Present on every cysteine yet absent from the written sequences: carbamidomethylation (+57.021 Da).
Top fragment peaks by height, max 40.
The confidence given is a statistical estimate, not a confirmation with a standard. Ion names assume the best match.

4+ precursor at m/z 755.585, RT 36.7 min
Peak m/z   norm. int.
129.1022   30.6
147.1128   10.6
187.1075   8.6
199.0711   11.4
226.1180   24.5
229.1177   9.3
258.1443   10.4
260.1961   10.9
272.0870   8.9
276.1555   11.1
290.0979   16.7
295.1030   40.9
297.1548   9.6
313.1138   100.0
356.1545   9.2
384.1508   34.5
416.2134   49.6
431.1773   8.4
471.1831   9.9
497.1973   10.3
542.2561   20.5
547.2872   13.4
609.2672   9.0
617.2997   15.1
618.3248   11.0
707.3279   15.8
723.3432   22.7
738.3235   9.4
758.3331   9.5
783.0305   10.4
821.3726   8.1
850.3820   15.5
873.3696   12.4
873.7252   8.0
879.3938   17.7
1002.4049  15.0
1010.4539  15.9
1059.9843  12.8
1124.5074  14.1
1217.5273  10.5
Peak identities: y1 +K = 147.1128; y2 +E = 276.1555; y4 +HE = 542.2561; y6 +TD = 758.3331; y8 +ED = 1002.4049; y10 +SK = 1217.5273; y10 2+ = 609.2672; y17 2+ = 1010.4539; y18 2+ +V = 1059.9843; y19 2+ +E = 1124.5074; y20 3+ +V = 783.0305; y21 3+ +D = 821.3726; y22 3+ +S = 850.3820; y23 3+ +S = 879.3938; b2 +(pyro)-QS = 199.0711; b3 +N = 313.1138; b4 +A = 384.1508; b5 +S = 471.1831; y1-H2O = 129.1022; y2-H2O = 258.1443; b3-H2O = 295.1030; a4 = 356.1545; internal SV = 187.1075; internal VE = 229.1177; internal SSD-H2O = 272.0870; internal SSD = 290.0979; internal SDVE = 431.1773
Top candidate: (pyro)-QSNASSDVEVEEKETSVSKEDTDHEEK
Reliability: 99%
PTMs: cyclisation to pyroglutamate on the N-terminus
Formula: C121H191N33O57
Monoisotopic mass: 3018.3062 Da
Bond coverage: 15 of 26
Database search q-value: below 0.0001
Species: Homo sapiens
Order taken from the database: Q1-S2, E11-V17, S18-K19, E20-D21, T22-D23, H24-E25

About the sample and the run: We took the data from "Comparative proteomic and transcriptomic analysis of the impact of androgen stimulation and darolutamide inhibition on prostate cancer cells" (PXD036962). The sample was prepared from Homo sapiens. Sample details: strain: VCaP; material: prostate cancer cell line. The protease used was trypsin. Spectra were recorded on Q Exactive Plus using HCD fragmentation.